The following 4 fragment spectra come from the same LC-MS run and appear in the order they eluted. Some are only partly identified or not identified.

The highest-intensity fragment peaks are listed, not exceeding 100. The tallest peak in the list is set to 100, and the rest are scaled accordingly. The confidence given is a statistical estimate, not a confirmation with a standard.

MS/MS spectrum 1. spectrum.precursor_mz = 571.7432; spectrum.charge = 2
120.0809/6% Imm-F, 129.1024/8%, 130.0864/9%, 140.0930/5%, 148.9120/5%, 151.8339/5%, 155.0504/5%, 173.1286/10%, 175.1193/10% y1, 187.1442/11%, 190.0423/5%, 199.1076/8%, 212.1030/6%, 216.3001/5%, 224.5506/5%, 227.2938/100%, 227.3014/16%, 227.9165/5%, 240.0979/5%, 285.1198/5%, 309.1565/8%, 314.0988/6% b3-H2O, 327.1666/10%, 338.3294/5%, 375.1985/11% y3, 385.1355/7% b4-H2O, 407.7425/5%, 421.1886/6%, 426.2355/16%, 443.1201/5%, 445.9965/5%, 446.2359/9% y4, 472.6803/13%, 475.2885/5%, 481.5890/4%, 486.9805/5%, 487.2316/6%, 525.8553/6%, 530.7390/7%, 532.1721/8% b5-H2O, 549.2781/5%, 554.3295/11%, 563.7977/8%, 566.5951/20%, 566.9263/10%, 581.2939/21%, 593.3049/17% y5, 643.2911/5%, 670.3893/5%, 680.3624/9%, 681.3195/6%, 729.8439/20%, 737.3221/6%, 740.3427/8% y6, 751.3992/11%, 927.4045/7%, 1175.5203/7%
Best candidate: ESDAM[+15.9949]FAAER (90%)
Modified residues: oxidation on M5
Formula: C46H71N13O19S
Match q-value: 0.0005
Protein's organism: Homo sapiens
Stretches of unproven order: E1-A4, A8-E9

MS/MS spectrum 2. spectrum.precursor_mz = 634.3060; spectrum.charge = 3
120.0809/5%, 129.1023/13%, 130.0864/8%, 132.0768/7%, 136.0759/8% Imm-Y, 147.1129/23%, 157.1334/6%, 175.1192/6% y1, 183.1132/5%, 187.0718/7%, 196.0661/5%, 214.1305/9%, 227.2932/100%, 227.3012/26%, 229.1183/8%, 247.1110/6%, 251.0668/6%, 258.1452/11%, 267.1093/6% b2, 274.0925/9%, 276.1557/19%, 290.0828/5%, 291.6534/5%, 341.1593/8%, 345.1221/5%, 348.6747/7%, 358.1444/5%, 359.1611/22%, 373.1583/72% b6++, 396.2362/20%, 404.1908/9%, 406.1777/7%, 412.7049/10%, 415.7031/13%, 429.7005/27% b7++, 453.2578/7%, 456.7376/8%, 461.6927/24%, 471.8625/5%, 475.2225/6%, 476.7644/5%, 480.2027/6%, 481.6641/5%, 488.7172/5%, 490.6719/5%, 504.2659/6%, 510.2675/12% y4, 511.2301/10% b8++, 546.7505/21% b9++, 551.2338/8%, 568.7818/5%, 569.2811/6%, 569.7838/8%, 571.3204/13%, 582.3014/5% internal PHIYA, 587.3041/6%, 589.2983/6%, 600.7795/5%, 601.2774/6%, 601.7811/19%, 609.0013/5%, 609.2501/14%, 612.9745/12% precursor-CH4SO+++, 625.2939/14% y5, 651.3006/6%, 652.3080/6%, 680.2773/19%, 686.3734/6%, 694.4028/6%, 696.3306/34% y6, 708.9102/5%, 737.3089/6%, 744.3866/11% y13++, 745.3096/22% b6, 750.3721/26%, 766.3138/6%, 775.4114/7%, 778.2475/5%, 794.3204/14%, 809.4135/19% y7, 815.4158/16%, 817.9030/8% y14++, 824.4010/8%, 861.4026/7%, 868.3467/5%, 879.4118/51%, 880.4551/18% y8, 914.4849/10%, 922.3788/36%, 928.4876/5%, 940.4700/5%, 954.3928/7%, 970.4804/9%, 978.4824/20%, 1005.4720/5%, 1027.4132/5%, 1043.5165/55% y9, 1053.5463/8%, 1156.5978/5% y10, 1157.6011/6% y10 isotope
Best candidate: HEM[+15.9949]PPHIYAIADTAYR (99%)
Modified residues: oxidation on M3
Formula: C85H125N23O25S
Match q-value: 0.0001
Protein's organism: Homo sapiens
Stretches of unproven order: H1-E2, P4-H6, T13-Y15

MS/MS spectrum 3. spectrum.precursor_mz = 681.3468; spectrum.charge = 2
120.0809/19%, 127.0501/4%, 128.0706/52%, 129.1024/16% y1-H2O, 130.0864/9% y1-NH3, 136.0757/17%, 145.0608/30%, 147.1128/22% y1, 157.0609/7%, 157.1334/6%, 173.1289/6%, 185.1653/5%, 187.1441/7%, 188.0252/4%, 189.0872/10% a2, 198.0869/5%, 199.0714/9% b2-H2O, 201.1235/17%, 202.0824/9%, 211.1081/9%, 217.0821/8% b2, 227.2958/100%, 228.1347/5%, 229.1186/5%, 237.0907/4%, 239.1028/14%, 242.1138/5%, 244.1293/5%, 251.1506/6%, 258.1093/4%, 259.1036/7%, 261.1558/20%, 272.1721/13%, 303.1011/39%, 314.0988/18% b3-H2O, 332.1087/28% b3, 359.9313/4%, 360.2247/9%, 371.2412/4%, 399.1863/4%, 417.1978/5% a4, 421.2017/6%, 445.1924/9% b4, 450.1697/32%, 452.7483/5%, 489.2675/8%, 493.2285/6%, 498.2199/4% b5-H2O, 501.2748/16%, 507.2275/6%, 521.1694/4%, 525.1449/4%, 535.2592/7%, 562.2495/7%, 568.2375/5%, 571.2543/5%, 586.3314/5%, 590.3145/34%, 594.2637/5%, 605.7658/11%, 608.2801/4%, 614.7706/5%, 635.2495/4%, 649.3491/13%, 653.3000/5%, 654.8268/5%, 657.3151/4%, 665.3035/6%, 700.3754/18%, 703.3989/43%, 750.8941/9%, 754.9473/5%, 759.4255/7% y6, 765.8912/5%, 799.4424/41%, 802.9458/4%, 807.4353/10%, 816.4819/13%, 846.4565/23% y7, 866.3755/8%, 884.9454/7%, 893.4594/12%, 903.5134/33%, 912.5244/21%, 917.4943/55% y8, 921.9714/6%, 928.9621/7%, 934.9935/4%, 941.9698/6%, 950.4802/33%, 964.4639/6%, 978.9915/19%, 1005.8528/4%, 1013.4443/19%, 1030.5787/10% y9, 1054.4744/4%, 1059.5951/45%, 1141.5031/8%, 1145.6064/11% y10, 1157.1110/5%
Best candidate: DTDIASLQEELK (99%)
Modified residues: none
Formula: C57H96N14O24
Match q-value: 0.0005
Protein's organism: Homo sapiens
Stretches of unproven order: D1-T2, L7-L11
Probably co-isolated: SGGGGDIHQGFQSLLTEVNK/3 at m/z 682.01, with b2 145.0608, b3 202.0824, b4 259.1036, y2 261.1558, y3 360.2247, y4 489.2675, y5 590.3145, y6 703.3989, y7 816.4819, b10 866.3755, y8 903.5134, b11 1013.4443, b12 1141.5031

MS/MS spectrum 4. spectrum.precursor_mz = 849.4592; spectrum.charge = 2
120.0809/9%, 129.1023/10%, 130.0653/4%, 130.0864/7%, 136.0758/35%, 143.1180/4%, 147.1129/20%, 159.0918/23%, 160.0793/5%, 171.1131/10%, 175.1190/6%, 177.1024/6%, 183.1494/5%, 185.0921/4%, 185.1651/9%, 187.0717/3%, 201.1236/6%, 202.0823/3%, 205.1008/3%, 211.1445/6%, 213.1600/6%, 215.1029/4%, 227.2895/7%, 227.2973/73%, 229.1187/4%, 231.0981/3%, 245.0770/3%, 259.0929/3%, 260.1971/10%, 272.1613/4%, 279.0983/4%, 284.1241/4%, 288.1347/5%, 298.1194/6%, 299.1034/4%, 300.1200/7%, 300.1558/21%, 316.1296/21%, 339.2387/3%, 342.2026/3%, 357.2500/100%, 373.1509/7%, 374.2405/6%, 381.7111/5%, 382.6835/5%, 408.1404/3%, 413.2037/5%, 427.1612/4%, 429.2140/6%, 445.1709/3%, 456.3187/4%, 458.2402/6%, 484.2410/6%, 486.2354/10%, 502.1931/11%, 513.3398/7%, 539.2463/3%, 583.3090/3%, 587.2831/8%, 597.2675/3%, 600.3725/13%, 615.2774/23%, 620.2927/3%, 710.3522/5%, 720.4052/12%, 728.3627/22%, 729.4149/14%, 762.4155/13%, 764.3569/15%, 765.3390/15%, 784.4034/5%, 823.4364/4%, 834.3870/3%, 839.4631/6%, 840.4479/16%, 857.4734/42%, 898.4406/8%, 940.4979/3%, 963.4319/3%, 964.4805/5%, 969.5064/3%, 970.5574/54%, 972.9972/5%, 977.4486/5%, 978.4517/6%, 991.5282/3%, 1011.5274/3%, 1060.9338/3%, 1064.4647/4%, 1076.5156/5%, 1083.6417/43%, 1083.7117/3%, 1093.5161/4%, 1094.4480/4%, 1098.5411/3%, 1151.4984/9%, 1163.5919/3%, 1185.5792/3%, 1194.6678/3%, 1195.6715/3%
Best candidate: no peptide assigned

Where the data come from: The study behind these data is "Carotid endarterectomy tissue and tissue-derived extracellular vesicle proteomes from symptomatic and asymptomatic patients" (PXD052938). This sample is of Homo sapiens origin. Protease used: trypsin. The fragmentation method was HCD, and the measurements were made on Orbitrap Exploris 480.